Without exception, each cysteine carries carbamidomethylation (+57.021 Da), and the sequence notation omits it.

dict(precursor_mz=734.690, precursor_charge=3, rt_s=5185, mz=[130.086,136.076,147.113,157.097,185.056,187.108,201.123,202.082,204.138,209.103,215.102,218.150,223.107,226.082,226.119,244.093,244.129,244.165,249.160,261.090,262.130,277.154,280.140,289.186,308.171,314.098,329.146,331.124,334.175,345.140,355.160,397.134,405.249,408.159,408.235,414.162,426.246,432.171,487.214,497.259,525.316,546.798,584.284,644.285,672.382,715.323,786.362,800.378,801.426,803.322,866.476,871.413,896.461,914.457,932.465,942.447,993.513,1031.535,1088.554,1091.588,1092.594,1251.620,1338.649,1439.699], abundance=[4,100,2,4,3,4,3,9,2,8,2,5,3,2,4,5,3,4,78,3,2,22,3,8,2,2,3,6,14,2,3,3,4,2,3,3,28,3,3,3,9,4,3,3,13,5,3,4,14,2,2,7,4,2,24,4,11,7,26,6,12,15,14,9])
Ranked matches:
1. YIGVSNETSYGVMEFVHAAK 0.99
Modified residues: none
Explained intensity: 81%
Peak identities: 130.09: y1-NH3, 136.08: immonium Y, 147.11: y1, 157.10: internal-GV, 187.11: internal-VS, 201.12: y2-NH3, 202.08: internal-SN, 209.10: internal-HA, 218.15: y2, 226.08: internal-NE-H2O, 226.12: internal-GVS-H2O, 244.09: internal-NE, 244.13: internal-GVS, 249.16: a2, 261.09: internal-ME, 277.15: b2, 280.14: internal-HAA, 289.19: y3, 308.17: internal-VHA, 331.12: internal-SNE, 334.18: b3, 345.14: internal-NET, 408.16: internal-MEF, 408.24: y4-H2O, 426.25: y4, 432.17: internal-SNET, 525.32: y5, 672.38: y6, 801.43: y7, 914.46: y8-H2O, 932.47: y8, 1031.54: y9, 1088.55: y10, 1251.62: y11, 1338.65: y12, 1439.70: y13

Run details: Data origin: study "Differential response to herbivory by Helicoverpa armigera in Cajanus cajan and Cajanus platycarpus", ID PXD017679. The sample was sourced from Cajanus cajan. Sample details: material: leaf. Digestion protease: trypsin. Acquired on Q Exactive HF.